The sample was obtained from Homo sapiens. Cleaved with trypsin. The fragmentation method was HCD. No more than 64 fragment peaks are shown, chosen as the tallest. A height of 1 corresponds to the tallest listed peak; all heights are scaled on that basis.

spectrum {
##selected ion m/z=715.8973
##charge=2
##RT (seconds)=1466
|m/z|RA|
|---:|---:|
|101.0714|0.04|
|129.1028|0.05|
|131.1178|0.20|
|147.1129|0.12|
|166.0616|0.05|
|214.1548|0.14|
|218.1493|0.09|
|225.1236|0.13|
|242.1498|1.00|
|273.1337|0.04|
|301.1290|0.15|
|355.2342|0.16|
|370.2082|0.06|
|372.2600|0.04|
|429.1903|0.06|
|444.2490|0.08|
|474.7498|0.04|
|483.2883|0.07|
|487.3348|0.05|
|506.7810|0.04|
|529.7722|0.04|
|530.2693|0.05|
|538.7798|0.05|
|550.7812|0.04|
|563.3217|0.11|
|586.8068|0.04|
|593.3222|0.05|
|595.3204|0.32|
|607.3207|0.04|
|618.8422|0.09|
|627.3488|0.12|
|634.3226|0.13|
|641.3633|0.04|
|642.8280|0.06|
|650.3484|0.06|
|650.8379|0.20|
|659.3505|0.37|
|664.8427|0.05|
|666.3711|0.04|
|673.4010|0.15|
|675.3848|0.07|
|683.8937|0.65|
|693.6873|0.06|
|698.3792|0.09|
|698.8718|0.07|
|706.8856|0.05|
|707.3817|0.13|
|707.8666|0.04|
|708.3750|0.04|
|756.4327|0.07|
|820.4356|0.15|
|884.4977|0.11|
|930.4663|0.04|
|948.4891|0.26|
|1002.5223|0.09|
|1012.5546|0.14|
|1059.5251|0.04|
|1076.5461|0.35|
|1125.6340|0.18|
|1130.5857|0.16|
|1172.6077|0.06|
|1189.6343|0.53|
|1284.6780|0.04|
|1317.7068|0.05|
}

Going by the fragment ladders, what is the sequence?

Neutral mass 1429.780 Da (precursor m/z 715.8973, 2+).

The y series is read from the C-terminus and starts from water plus a proton (19.018):
y1 147.1129: +128.0951 = K
y2 218.1493: +71.0364 = A
y4 487.3348: +269.1855 = a gap (could be L/I + R, in either order)
y 673.4010: +186.0662 = a gap (could be W, or A + D, or E + G, in either order)
y 820.4356: +147.0346 = M(+15.99)
y 948.4891: +128.0535 = Q
y 1076.5461: +128.0570 = Q
y 1189.6343: +113.0882 = L/I
y 1317.7068: +128.0725 = Q
End of the y ladder to MH+: 113.08 = L/I

Reading from the N-terminal end, the b series starts at a proton (1.007):
b2 242.1498: +241.1425 = a gap (could be L/I + Q, in either order)
b3 355.2342: +113.0844 = L/I
b4 483.2883: +128.0541 = Q
b 1284.6780: +801.3897 = an open gap
Beyond the last b ion, up to the whole peptide (MH+, less water): 128.10 = K

So far the sequence reads LQLQQM(ox)(186.0662 Da)(269.1855 Da)AK, with masses in place of the unread parts. Read L as L or I.

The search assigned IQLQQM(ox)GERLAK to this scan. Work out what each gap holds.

186.0662 = GE (calculated 186.064)
269.1855 = RL (calculated 269.185)
The whole peptide comes to 1429.771 Da, against 1429.780 measured.

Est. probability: 0.90
Annotated peaks:
* 101.0714 = imm(Q)
* 129.1028 = y1-H2O
* 147.1129 = y1
* 214.1548 = a2
* 218.1493 = y2
* 225.1236 = b2-NH3
* 242.1498 = b2
* 355.2342 = b3
* 370.2082 = QLQ internal
* 474.7498 = y8++
* 483.2883 = b4
* 487.3348 = y4
* 506.7810 = y9-CH4SO++
* 529.7722 = y9-H2O++
* 530.2693 = y9-NH3++
* 538.7798 = y9++
* 550.7812 = b9++
* 563.3217 = y10-CH4SO++
* 586.8068 = y10-NH3++
* 595.3204 = y10++
* 607.3207 = b10++
* 627.3488 = y11-CH4SO++
* 634.3226 = b11-NH3++
* 650.3484 = y11-H2O++
* 650.8379 = y11-NH3++
* 659.3505 = y11++
* 673.4010 = y6
* 683.8937 = precursor-CH4SO++
* 706.8856 = precursor-H2O++
* 707.3817 = precursor-NH3++
* 756.4327 = y7-CH4SO
* 820.4356 = y7
* 884.4977 = y8-CH4SO
* 948.4891 = y8
* 1012.5546 = y9-CH4SO
* 1059.5251 = y9-NH3
* 1076.5461 = y9
* 1125.6340 = y10-CH4SO
* 1172.6077 = y10-NH3
* 1189.6343 = y10
* 1284.6780 = b11
* 1317.7068 = y11